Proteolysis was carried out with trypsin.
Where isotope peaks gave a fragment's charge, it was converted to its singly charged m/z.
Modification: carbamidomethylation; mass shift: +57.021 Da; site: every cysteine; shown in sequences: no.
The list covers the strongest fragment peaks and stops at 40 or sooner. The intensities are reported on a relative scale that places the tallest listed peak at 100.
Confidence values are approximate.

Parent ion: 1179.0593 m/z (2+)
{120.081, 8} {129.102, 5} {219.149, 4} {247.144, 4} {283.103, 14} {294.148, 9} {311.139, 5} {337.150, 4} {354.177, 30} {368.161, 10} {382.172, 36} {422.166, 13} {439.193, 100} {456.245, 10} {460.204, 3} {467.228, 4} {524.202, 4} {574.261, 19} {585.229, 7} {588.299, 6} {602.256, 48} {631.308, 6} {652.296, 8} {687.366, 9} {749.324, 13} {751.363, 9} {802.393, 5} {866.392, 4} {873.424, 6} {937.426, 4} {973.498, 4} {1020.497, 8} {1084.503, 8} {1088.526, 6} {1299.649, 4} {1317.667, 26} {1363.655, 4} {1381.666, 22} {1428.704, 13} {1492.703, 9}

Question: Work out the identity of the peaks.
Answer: imm(F) 120.081, y1-H2O 129.102, internal FV-CO 219.149, internal FV 247.144, b3 283.103, y2 294.148, internal YF 311.139, a4 354.177, internal GYF 368.161, b4 382.172, b5-NH3 422.166, b5 439.193, y4-CH4SO 460.204, internal VGYF 467.228, y4 524.202, a6 574.261, b6-NH3 585.229, y5-CH4SO 588.299, b6 602.256, internal PTVFAD 631.308, y5 652.296, y6-CH4SO 687.366, b7 749.324, y6 751.363, y7-CH4SO 802.393, y7 866.392, y8 937.426, y9-CH4SO 1020.497, y9 1084.503, y12-CH4SO 1317.667, y12-H2O 1363.655, y12 1381.666, y13-NH3 1492.703

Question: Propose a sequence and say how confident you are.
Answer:
* [Gln->pyro-Glu]-QGNVGYFVQPTVFADVKDDM[Oxidation]K (99%)

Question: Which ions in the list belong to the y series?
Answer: y2, y4, y5, y6, y7, y8, y9 and y12.

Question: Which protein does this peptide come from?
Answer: SFRICE_004313 (SFRICE_004313, A0A2H1VID4, Spodoptera frugiperda), residues 361 to 381 (not unique: other genes encoding it, 1).

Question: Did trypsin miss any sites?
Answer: The enzyme failed to cut after K17, giving a count of 1.